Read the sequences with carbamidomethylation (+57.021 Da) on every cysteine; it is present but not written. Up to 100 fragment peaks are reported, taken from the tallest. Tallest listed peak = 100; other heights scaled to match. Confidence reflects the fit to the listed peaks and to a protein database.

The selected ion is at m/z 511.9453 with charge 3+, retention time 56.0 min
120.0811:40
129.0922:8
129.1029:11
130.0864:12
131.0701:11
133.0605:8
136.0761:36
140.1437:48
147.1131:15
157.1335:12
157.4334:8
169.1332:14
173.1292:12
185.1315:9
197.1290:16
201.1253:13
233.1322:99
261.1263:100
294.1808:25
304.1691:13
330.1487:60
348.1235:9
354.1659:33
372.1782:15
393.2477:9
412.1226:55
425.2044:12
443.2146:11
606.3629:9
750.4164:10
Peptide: EELALLDGSNVVFK (0.99)
Formula: C69H112N16O23
Theoretical neutral mass: 1532.8086 Da
Mass error: +3.5 ppm
Protein's organism: Homo sapiens
Ion assignments: 120.0811: imm F; 129.1029: y1-H2O; 130.0864: y1-NH3; 147.1131: y1; 197.1290: y3 2+; 294.1808: y2; 354.1659: b3-H2O; 372.1782: b3; 393.2477: y3; 425.2044: b4-H2O; 443.2146: b4; 606.3629: y5; 750.4164: y7

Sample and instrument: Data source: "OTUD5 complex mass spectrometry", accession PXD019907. The analysed material came from Homo sapiens. Affinity purification of Flag-tagged OTUD5 from nuclear extracts of a stable Hep3B cell line to identify interacting proteins, in particular E3 ubiquitin ligases. Recorded for this sample: strain: Hep3B; material: nuclear extract; genotype: stable Flag-OTUD5 overexpression; treatment: bait: Flag-OTUD5; medium: DMEM with 10% FBS; extract: anti-Flag M2 immunoprecipitation. The enzyme used for digestion was trypsin. The instrument in this experiment was Q Exactive HF; ions were fragmented by HCD.